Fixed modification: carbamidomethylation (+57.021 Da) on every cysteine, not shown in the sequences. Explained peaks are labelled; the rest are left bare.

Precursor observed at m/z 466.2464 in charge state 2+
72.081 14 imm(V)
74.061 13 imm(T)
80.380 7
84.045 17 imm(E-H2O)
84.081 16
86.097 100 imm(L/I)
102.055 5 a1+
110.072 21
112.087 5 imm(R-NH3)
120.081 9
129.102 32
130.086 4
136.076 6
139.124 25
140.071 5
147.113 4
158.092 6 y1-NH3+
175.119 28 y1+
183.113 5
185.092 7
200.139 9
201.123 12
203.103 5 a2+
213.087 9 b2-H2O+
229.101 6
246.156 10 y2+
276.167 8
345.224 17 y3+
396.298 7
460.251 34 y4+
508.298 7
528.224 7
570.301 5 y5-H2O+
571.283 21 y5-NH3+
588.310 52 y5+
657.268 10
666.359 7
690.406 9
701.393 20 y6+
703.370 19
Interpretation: ETIQDVAR
Confidence: very strong
Close rivals: -
PTMs: none
Mass error: +1.3 ppm
Observed mass: 930.478 Da
Residues the ladder does not order: E1-T2

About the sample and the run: Organism(s): Schistosoma mansoni. Experimental condition: material: esophageal fragment; time: adult, 45 days after mouse infection. The peptides result from digestion with trypsin.